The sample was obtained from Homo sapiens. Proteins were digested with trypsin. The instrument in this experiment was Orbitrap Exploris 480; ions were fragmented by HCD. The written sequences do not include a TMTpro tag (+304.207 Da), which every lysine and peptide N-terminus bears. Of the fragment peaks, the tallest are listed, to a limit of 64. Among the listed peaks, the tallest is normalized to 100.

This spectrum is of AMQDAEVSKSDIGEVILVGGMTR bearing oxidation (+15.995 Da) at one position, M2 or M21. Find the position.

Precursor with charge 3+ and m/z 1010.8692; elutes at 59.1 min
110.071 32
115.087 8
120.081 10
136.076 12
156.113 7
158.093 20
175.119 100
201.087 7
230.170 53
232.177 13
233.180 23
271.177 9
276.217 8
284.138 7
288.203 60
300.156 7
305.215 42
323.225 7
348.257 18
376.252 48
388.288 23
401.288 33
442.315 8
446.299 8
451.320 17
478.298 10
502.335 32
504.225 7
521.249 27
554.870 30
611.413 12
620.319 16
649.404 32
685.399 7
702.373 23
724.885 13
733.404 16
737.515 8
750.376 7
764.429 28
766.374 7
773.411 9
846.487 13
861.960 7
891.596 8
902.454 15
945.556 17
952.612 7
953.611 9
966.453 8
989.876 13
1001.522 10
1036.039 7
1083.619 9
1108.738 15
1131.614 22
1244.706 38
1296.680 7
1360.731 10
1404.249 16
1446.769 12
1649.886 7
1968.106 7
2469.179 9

Checked against y5 at 521.249, y11 at 1131.614 and y12 at 1244.706: M2 fits, no fit for M21. The site is M2, that is, AM(+15.99)QDAEVSKSDIGEVILVGGMTR.

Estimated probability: 0.99
Annotation:
  175.12 y1
  376.25 b1
  305.22 intact tag
  1244.71 y12
  521.25 y5
  702.37 b4-CH4SO
  1131.61 y11
  158.09 y1-NH3
  348.26 a1
  945.56 y9
  733.40 y7
  620.32 y6
  902.45 b6-CH4SO
  846.49 y8
  1446.77 y14
  1001.52 b7-CH4SO
  773.41 b5-CH4SO
  966.45 b6
  766.37 b4
  300.16 int. AEV
  504.23 y5-NH3